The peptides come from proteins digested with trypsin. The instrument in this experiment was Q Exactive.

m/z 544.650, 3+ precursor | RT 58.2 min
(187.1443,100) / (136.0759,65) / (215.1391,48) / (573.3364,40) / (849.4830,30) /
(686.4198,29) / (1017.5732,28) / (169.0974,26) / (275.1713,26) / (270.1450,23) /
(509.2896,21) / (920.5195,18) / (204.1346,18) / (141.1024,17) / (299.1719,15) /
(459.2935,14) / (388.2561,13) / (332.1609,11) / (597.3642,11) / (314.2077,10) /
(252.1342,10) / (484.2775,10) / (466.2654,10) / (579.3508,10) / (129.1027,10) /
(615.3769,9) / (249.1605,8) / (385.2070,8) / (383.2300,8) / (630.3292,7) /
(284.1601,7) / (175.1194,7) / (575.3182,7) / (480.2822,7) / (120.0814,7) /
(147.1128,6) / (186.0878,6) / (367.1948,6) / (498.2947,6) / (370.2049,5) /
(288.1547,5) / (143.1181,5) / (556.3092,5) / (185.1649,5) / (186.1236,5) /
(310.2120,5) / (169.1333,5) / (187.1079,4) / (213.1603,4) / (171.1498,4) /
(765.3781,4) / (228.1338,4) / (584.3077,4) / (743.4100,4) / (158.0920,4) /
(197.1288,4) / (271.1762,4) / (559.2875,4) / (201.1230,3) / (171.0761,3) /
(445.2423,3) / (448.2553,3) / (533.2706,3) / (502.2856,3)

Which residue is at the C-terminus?
K, lysine.

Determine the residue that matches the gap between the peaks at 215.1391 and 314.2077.
Difference 99.0686, in line with valine (V) (residue mass 99.0684).

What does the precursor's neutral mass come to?
The neutral mass is 1630.928 Da, from (m/z − 1.00728) × 3.

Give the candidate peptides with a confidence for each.
#1 TLVSTLPAYLNALAGK | 99%

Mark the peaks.
y1 147.1128; y2 204.1346; y3 275.1713; y4 388.2561; y5 459.2935; y6 573.3364; y7 686.4198; y8 849.4830; y9 920.5195; y10 1017.5732; y10++ 509.2896; b2 215.1391; b3 314.2077; b5 502.2856; b6 615.3769; y1-H2O 129.1027; y2-H2O 186.1236; y2-NH3 187.1079; y6-NH3 556.3092; b2-H2O 197.1288; b4-H2O 383.2300; b5-H2O 484.2775; b6-H2O 597.3642; a2 187.1443; int. PA-CO 141.1024; int. NA-CO 158.0920; int. PA 169.0974; int. LV-CO 185.1649; int. NA 186.0878; int. LV 213.1603; int. LN 228.1338; int. VST-H2O 270.1450; int. VST 288.1547; int. LNA 299.1719; int. PAY 332.1609; int. LPAY 445.2423; int. PAYLN 559.2875; int. PAYLNA 630.3292; Y immonium 136.0759

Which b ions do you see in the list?
b2, b3, b5 and b6.

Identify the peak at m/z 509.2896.
Identity of m/z 509.2896: y10++ - the last 10 residues (PAYLNALAGK), charge 2+.

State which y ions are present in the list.
y1, y2, y3, y4, y5, y6, y7, y8, y9 and y10.

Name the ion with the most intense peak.
The peak at m/z 187.1443 is a2: the first 2 residues (TL), charge 1+, minus CO.